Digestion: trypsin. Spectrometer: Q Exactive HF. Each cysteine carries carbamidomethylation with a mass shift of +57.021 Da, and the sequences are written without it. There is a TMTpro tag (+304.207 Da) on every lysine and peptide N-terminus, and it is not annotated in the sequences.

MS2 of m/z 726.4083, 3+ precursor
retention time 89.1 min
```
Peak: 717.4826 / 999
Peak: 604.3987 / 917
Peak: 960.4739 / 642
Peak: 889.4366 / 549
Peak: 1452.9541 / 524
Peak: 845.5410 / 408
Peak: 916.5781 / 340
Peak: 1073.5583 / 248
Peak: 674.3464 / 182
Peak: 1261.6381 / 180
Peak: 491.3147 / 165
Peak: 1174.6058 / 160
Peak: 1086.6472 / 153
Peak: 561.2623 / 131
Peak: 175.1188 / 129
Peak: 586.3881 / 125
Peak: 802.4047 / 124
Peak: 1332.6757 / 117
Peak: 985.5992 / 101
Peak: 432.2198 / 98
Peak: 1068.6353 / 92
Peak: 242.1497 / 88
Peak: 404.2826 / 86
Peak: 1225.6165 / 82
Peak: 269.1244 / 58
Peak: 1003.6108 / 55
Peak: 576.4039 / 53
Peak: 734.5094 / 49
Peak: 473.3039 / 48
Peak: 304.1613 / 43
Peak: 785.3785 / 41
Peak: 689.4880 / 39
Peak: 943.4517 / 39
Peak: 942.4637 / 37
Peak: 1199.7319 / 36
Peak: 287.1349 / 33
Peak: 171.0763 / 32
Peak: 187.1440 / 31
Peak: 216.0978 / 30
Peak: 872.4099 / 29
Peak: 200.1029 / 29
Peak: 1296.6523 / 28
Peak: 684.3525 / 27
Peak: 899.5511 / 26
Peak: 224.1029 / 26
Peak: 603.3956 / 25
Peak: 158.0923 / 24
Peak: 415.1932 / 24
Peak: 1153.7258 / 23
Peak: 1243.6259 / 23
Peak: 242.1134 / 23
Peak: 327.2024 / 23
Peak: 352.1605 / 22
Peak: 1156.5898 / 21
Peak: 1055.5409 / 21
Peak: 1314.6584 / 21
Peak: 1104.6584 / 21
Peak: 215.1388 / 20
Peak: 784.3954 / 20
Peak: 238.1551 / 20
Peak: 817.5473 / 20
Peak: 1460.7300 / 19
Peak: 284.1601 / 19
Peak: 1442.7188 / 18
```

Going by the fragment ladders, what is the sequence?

The precursor ion (m/z 726.4083, charge 3+) has a neutral mass of 2176.203 Da.

y series, reading in from the C-terminus, initial value water plus a proton (19.018):
y1 175.1188: +156.1010 = R
y2 304.1613: +129.0425 = E
y3 432.2198: +128.0585 = Q
y4 561.2623: +129.0425 = E
y5 674.3464: +113.0841 = L/I
y6 802.4047: +128.0583 = Q
y7 889.4366: +87.0319 = S
y8 960.4739: +71.0373 = A
y9 1073.5583: +113.0844 = L/I
y10 1174.6058: +101.0475 = T
y11 1261.6381: +87.0323 = S
y12 1332.6757: +71.0376 = A
y13 1460.7300: +128.0543 = Q
Going from the last y ion to the whole peptide (MH+): 716.48 = an unresolved gap

For the b series, read from the N-terminus and start from a proton (1.007):
b1 404.2826: +403.2753 = V with the terminal +304.21
b2 491.3147: +87.0321 = S
b3 604.3987: +113.0840 = L/I
b4 717.4826: +113.0839 = L/I
b5 845.5410: +128.0584 = Q
b6 916.5781: +71.0371 = A
b7 1003.6108: +87.0327 = S
b8 1104.6584: +101.0476 = T

The matched sequence, VSLLQASTLASQLEQER, has a theoretical mass of 2176.202 Da. The ladders do not distinguish L from I.

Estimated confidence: high
Fragment ions:
- 158.0923: y1-NH3
- 175.1188: y1
- 187.1440: internal TL-CO
- 200.1029: internal QA
- 215.1388: internal TL
- 216.0978: internal SQ
- 242.1497: internal LQ
- 287.1349: y2-NH3
- 304.1613: y2
- 404.2826: b1
- 415.1932: y3-NH3
- 432.2198: y3
- 473.3039: b2-H2O
- 491.3147: b2
- 561.2623: y4
- 576.4039: a3
- 586.3881: b3-H2O
- 604.3987: b3
- 674.3464: y5
- 689.4880: a4
- 717.4826: b4
- 784.3954: y6-H2O
- 785.3785: y6-NH3
- 802.4047: y6
- 817.5473: a5
- 845.5410: b5
- 872.4099: y7-NH3
- 889.4366: y7
- 899.5511: b6-NH3
- 916.5781: b6
- 942.4637: y8-H2O
- 943.4517: y8-NH3
- 960.4739: y8
- 985.5992: b7-H2O
- 1003.6108: b7
- 1055.5409: y9-H2O
- 1073.5583: y9
- 1086.6472: b8-H2O
- 1104.6584: b8
- 1156.5898: y10-H2O
- 1174.6058: y10
- 1199.7319: b9-H2O
- 1243.6259: y11-H2O
- 1261.6381: y11
- 1314.6584: y12-H2O
- 1332.6757: y12
- 1442.7188: y13-H2O
- 1460.7300: y13